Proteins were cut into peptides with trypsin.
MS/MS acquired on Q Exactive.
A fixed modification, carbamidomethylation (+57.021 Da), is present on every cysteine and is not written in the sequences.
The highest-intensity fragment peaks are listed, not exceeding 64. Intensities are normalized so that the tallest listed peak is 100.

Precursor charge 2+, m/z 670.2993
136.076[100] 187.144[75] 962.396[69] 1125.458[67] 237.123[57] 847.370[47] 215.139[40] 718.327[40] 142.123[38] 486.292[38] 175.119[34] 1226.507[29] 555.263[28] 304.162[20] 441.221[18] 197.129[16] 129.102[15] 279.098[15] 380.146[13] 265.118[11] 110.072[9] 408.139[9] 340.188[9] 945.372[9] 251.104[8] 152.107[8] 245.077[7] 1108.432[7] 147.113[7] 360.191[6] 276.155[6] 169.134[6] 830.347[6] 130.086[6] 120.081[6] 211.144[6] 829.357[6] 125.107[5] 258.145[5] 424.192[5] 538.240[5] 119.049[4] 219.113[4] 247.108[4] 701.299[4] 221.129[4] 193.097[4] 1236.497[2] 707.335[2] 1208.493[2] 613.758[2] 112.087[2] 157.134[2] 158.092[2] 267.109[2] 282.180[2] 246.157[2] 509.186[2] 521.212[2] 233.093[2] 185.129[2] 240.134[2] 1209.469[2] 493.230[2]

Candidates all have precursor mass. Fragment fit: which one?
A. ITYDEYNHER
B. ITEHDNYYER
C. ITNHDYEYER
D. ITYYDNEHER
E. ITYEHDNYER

Answer: A

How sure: 99%
Annotated peaks:
* 110.07 = imm(H)
* 112.09 = imm(R-17)
* 136.08 = imm(Y)
* 158.09 = y1-17
* 175.12 = y1
* 187.14 = a2
* 197.13 = b2-18
* 215.14 = b2
* 237.12 = internal TY-28
* 245.08 = internal DE
* 247.11 = internal TY-18
* 251.10 = internal YD-28
* 265.12 = internal TY
* 267.11 = internal HE
* 279.10 = internal YD
* 304.16 = y2
* 360.19 = b3-18
* 380.15 = internal TYD
* 408.14 = internal YDE
* 424.19 = y6(2+)
* 441.22 = y3
* 493.23 = b4
* 509.19 = internal TYDE
* 538.24 = y4-17
* 555.26 = y4
* 613.76 = y9(2+)
* 701.30 = y5-17
* 718.33 = y5
* 829.36 = y6-18
* 830.35 = y6-17
* 847.37 = y6
* 945.37 = y7-17
* 962.40 = y7
* 1108.43 = y8-17
* 1125.46 = y8
* 1208.49 = y9-18
* 1226.51 = y9